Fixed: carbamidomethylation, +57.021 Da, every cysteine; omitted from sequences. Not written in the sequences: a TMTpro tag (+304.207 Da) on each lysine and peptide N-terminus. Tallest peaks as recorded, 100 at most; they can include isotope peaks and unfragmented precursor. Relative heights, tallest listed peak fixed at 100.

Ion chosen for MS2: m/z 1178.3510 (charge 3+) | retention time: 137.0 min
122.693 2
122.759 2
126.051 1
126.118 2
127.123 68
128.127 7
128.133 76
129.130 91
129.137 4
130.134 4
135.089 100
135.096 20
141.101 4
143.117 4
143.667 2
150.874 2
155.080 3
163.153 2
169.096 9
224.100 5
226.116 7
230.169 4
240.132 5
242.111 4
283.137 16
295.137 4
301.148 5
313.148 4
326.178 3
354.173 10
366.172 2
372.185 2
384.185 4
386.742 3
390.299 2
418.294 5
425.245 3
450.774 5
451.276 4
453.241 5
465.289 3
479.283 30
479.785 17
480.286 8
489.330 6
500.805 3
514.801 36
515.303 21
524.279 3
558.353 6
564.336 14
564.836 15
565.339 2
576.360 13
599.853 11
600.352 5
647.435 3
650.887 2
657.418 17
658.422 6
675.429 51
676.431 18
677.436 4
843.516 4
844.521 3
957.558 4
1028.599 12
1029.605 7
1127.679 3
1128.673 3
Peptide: ISAVPANAFDSTPNLKGIFLRFNK [fairly high]
Modifications: only the fixed ones
Molecular formula: C145[13C]21H265N35[15N]6O42
Calculated mass: 3532.0387 Da
Bonds covered: 7 of 23
Precursor neutral mass: 3532.031 Da
Fragment annotation: {"126.118": "tag reporter", "127.123": "tag reporter", "128.127": "tag reporter", "128.133": "tag reporter", "129.130": "tag reporter", "129.137": "tag reporter", "130.134": "tag reporter", "283.137": "int(PAN)", "295.137": "int(TPN-H2O)", "313.148": "int(TPN)", "354.173": "int(PANA)", "390.299": "a1", "418.294": "b1", "558.353": "b3-H2O", "564.836": "y6++", "565.339": "y6++ isotope", "576.360": "b3", "647.435": "a4", "657.418": "b4-H2O", "658.422": "b4-H2O isotope", "675.429": "b4", "676.431": "b4 isotope", "677.436": "b4 2nd isotope", "843.516": "b6", "844.521": "b6 isotope", "957.558": "b7", "1028.599": "b8", "1029.605": "b8 isotope"}

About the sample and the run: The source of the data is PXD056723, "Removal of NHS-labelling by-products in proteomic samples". The study covers Homo sapiens and Bos taurus. Sample conditions: strain: Expi293; material: cell line tryptic peptides; treatment: pooled quench conditions; extract: phosphopeptide enriched (Zr IMAC); pooled channels: Tris, hydroxylamine, methylamine quench. Protease: trypsin. Acquisition: HCD on Orbitrap Ascend.